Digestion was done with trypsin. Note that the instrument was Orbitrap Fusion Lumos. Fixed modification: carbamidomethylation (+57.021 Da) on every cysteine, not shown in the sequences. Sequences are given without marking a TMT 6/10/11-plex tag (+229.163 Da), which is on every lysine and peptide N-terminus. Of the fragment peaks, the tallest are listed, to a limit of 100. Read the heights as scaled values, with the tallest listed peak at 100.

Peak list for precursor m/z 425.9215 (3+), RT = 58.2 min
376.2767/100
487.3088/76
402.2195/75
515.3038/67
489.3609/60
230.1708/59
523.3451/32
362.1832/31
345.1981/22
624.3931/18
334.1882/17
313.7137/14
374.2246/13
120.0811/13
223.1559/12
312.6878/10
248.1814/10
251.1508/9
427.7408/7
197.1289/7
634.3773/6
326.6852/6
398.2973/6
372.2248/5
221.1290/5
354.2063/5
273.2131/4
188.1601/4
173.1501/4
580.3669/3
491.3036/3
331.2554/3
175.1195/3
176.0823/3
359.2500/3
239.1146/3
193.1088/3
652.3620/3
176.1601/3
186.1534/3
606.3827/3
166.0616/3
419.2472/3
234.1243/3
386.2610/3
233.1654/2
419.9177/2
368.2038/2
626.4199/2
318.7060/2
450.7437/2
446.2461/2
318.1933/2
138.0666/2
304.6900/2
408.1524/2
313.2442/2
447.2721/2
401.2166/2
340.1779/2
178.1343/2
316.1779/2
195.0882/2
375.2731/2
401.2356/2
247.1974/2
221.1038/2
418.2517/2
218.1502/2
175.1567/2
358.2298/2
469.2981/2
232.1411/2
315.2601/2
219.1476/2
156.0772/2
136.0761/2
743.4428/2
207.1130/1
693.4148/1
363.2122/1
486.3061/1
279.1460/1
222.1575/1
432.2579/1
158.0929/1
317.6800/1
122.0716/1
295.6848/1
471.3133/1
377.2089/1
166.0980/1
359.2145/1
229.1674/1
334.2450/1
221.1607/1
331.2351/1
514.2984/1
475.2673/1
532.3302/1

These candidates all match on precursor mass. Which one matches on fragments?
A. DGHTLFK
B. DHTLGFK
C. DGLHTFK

DGLHTFK, option C.

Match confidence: 99%
Annotation: 120.0811 immonium F; 221.1038 int HT-H2O; 223.1559 int LH-CO; 230.1708 intact tag; 239.1146 int HT; 251.1508 int LH; 317.6800 b4-H2O(2+); 326.6852 b4(2+); 345.1981 b1; 359.2500 y1-NH3; 368.2038 b5-H2O(2+); 372.2248 y4-H2O(2+); 374.2246 a2; 376.2767 y1; 377.2089 b5(2+); 402.2195 b2; 419.9177 p-H2O(3+); 450.7437 b6(2+); 487.3088 a3; 515.3038 b3; 523.3451 y2; 606.3827 y3-H2O; 624.3931 y3; 652.3620 b4; 743.4428 y4-H2O